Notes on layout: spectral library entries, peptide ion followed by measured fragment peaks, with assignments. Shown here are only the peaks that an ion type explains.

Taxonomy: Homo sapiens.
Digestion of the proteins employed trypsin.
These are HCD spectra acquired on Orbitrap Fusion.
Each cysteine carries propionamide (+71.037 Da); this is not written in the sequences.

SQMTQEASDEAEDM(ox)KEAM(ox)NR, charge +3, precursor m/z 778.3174
(175.120 5) [y1] (188.104 5) [a2] (198.086 4) [b2-H2O] (199.072 12) [b2-NH3] (201.088 4) [EA internal]
(203.067 3) [SD internal] (216.099 100) [b2] (230.114 15) [TQ internal] (233.096 7) [MT internal] (245.078 4) [DE internal]
(258.109 7) [QE internal] (289.164 6) [y2] (332.108 5) [SDE internal] (343.143 5) [QMT-H2O internal] (347.139 6) [b3]
(361.155 5) [QMT internal] (436.198 5) [y3] (443.236 6) [y4-CH4SO] (507.237 8) [y4] (572.278 5) [y5-CH4SO]
(636.284 9) [y5] (764.366 6) [y6] (847.413 9) [y7-CH4SO] (911.409 7) [y7] (1155.482 6) [y9]
(1162.527 7) [y10-CH4SO] (1226.509 7) [y10]
Match confidence: secure

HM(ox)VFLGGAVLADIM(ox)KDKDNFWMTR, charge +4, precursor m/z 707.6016
(213.161 13) [VL internal] (233.166 18) [FL-CO internal] (261.162 8) [FL internal] (276.168 11) [y2] (285.102 17) [b2]
(300.157 23) [LAD internal] (320.173 8) [b3-CH4SO] (351.178 15) [b6++] (379.689 12) [b7++] (384.172 11) [b3]
(407.208 13) [y3] (464.741 11) [b9++] (531.244 28) [b4] (549.264 8) [y8++] (593.288 29) [y4]
(596.276 10) [y14+++] (644.320 11) [b5] (694.369 21) [b7-CH4SO] (712.345 20) [y11-CH4SO++] (740.355 13) [y5]
(744.347 10) [y11++] (744.842 13) [y11++ isotope] (758.371 63) [b7] (765.406 20) [b8-CH4SO] (768.882 21) [y12-CH4SO++]
(800.885 18) [y12++] (826.400 16) [y13-CH4SO++] (829.403 100) [b8] (851.403 13) [b22+++] (854.400 33) [y6]
(858.389 14) [y13++] (861.917 34) [y14-CH4SO++] (893.918 39) [y14++] (894.424 47) [y14++ isotope] (918.458 32) [y15-CH4SO++]
(928.469 39) [b9] (950.461 20) [y15++] (950.961 35) [y15++ isotope] (969.434 30) [y7] (1079.510 10) [y8-H2O]
(1097.518 24) [y8] (1212.565 39) [y9] (1340.660 21) [y10]
Match confidence: secure